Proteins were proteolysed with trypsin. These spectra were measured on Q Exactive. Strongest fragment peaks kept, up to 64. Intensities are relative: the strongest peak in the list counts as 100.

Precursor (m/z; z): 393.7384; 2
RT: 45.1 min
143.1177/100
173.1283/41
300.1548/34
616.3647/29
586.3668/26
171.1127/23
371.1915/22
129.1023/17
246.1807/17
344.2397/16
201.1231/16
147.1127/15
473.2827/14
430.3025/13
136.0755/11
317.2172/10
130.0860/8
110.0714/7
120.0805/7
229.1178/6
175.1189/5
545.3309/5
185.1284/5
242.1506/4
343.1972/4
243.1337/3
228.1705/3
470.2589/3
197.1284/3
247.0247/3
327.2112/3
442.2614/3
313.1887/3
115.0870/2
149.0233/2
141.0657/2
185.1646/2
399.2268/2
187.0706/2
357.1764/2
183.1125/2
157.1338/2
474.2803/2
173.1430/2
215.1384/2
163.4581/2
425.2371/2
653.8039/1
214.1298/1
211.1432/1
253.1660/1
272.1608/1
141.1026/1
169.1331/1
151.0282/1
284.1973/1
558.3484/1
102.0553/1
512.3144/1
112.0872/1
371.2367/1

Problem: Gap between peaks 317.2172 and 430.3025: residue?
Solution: Here the gap is 113.0853, a match for leucine or isoleucine (L/I) with its residue mass of 113.0841.

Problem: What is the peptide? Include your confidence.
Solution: GLADLAVK
Assignment confidence: confident, 99%

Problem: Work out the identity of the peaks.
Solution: 147.1127 y1; 246.1807 y2; 317.2172 y3; 430.3025 y4; 545.3309 y5; 616.3647 y6; 171.1127 b2; 242.1506 b3; 357.1764 b4; 470.2589 b5; 129.1023 y1-H2O; 130.0860 y1-NH3; 228.1705 y2-H2O; 143.1177 a2; 157.1338 internal LA-CO; 185.1284 internal LA; 187.0706 internal AD; 201.1231 internal DL-CO; 229.1178 internal DL; 284.1973 internal LAV; 300.1548 internal LAD; 371.1915 internal ADLA

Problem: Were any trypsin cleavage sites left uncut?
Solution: There are none.

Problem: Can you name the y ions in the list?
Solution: y1, y2, y3, y4, y5 and y6.

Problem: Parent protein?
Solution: Polyunsaturated fatty acid lipoxygenase ALOX15 (ALOX15, P16469), residues 182 to 189; it is shared, with other genes numbering 4.

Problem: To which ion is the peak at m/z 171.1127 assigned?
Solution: Assignment for m/z 171.1127: b2, i.e. the first 2 residues (GL), charge 1+.